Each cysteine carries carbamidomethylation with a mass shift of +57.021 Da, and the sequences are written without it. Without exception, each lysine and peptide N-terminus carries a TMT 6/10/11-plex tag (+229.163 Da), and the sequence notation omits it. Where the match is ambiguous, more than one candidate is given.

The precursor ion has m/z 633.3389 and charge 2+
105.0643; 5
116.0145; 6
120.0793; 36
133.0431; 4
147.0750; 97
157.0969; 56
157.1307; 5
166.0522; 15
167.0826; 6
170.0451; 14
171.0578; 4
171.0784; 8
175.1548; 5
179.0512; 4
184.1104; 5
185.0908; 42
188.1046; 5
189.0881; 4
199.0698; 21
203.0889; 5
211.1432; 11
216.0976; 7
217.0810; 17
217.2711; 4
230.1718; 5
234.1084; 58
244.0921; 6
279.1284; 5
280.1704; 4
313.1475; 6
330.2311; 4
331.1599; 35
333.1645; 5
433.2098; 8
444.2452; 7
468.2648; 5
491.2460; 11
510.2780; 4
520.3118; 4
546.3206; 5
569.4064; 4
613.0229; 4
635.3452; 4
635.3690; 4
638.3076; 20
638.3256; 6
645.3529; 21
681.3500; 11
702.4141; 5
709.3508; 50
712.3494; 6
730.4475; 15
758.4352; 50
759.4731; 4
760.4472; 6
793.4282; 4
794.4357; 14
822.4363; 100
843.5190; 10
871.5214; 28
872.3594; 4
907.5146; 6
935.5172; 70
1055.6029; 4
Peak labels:
- y1, 147.0750
- y2, 234.1084
- y3, 331.1599
- y4, 444.2452
- b2, 491.2460
- b4, 709.3508
- b5, 822.4363
- b6, 935.5172
- y2-18, 216.0976
- y2-17, 217.0810
- y3-18, 313.1475
- b4-64, 645.3529
- b5-64, 758.4352
- b6-64, 871.5214
- b8-64, 1055.6029
- a5, 794.4357
- internal-PS-28, 157.0969
- internal-PS-18, 167.0826
- internal-PS, 185.0908
- internal-LP, 211.1432
- imm(F), 120.0793
Interpretation: NM(ox)FALLPSQ
Reliability: confident, 99%
Close rivals: none
Modifications: oxidation on M2
Error: -4.4 ppm
Share of listed intensity explained: 72%
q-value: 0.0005
Protein match: Protein kinase domain-containing protein (HaLaN_31340, A0A6A0AJC9)
Residues: 81-89

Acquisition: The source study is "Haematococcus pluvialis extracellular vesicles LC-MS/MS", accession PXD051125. The sample: organism: Haematococcus pluvialis; material: extracellular vesicles from culture medium; treatment: high light (350 µmol/m2/s) and sodium acetate (45 mM) stress; extract: exosome protein extraction kit, tryptic peptides; method: TMT labelling, HPLC fractionation, LC-MS/MS. Enzyme: trypsin.